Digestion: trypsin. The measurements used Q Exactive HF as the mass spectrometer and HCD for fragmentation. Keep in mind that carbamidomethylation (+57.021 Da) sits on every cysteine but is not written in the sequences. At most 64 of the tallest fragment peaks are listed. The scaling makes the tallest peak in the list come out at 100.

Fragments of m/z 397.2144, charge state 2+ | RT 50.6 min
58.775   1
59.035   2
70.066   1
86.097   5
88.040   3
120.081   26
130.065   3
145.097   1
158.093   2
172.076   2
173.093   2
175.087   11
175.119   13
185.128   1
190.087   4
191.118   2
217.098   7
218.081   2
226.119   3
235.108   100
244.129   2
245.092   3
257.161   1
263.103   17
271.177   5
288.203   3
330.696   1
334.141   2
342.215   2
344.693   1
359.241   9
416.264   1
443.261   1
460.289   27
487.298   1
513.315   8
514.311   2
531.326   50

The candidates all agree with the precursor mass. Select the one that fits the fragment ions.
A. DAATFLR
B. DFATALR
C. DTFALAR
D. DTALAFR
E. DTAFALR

Option: B; peptide: DFATALR.

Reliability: almost certain
Peak labels:
ion	m/z
imm(L/I)	86.10
a1	88.04
imm(F)	120.08
internal-AT-CO	145.10
y1-NH3	158.09
internal-AT	173.09
y1	175.12
internal-AL	185.13
internal-ATA-H2O	226.12
a2	235.11
internal-ATA	244.13
b2-H2O	245.09
y5-H2O²⁺	257.16
b2	263.10
y2-NH3	271.18
y2	288.20
y6-H2O²⁺	330.70
b3	334.14
y3-NH3	342.22
y3	359.24
y4-NH3	443.26
y4	460.29
y5-H2O	513.32
y5	531.33